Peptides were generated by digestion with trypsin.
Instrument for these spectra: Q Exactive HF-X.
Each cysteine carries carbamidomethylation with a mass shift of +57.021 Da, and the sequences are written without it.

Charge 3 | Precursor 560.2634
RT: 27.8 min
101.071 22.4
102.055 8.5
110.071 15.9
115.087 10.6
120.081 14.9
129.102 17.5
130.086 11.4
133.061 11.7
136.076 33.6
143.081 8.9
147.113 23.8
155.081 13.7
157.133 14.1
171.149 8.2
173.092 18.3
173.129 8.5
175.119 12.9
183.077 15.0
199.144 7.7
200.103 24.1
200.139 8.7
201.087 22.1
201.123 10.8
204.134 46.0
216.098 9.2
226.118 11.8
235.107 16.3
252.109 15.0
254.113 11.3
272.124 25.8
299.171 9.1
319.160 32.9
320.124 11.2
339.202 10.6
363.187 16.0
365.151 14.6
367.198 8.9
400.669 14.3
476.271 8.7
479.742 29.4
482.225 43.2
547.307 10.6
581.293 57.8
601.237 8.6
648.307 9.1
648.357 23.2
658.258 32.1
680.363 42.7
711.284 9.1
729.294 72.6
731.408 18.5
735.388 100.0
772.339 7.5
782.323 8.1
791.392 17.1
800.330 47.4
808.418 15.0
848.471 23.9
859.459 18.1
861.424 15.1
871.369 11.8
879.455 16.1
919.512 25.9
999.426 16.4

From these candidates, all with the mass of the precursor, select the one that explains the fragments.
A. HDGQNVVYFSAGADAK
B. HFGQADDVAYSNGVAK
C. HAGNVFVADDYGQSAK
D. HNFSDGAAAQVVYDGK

D
Counting the matched b and y ions gives 1 for A, 1 for B, 2 for C and 17 for D.

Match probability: 99%
Peak labels: b7 = 729.294, y5 = 581.293, b8 = 800.330, y2 = 204.134, y4 = 482.225, y6 = 680.363, immonium Y = 136.076, y3 = 319.160, b6 = 658.258, int AQ = 200.103, y1 = 147.113, immonium Q = 101.071, y1-H2O = 129.102, y7-NH3 = 791.392, b10 = 999.426, int FS = 235.107, y8 = 879.455, immonium H = 110.071, b2 = 252.109, y7 = 808.418, immonium F = 120.081, b7 2+ = 365.151, b8 2+ = 400.669, b9 = 871.369, y1-NH3 = 130.086, int AA-CO = 115.087, b7-H2O = 711.284, int AQV = 299.171, int AA = 143.081, b5 = 601.237, int VV-CO = 171.149, b8-H2O = 782.323, int VV = 199.144, a8 = 772.339